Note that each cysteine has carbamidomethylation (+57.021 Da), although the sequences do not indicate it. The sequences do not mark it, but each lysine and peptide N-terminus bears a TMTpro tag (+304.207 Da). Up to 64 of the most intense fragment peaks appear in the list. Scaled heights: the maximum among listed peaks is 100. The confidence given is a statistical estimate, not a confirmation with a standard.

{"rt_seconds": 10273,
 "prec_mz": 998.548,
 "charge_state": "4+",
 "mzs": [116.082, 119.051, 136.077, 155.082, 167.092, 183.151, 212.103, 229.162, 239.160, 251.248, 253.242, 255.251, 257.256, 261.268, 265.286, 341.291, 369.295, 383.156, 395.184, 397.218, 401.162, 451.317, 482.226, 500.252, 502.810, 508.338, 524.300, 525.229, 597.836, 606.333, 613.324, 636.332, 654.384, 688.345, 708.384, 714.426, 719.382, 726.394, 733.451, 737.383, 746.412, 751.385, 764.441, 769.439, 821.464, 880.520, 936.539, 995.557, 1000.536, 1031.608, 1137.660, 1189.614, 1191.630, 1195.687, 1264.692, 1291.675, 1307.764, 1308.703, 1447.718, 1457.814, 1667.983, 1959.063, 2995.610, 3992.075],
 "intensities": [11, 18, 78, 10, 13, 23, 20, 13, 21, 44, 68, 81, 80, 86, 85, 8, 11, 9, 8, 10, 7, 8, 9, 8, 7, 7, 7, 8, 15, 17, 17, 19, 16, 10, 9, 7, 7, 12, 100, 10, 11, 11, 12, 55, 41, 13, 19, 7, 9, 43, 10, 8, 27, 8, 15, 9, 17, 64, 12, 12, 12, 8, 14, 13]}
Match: TISSAGPLYIPESSVLLSPNPEVVVTVGFPGAGK
Estimated confidence: fairly confident
Molecular formula: C171[13C]14H298N38[15N]4O54 | Calculated mass: 3990.2215 Da | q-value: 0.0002 | Protein match: Bifunctional polynucleotide phosphatase/kinase (Pnkp, G3I715) | Residues: 344-377 | Order not fixed by the main ion series: T1-A5, P7-L8, Y9-I10, P11-L17, P19-V25, T26-G28, P30-A32
Ion assignments: 136.077 (Y immonium); 451.317 (y1); 508.338 (y2); 636.332 (int PNPEVV); 733.451 (y5); 764.441 (b5); 821.464 (b6); 880.520 (y6); 936.539 (y16^2); 1031.608 (b8); 1137.660 (y9); 1307.764 (b10); 1959.063 (y17)

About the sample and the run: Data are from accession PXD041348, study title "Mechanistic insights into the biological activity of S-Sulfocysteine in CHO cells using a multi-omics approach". Sample species: Cricetulus griseus. Digestion: trypsin. Which instrument? timsTOF Pro.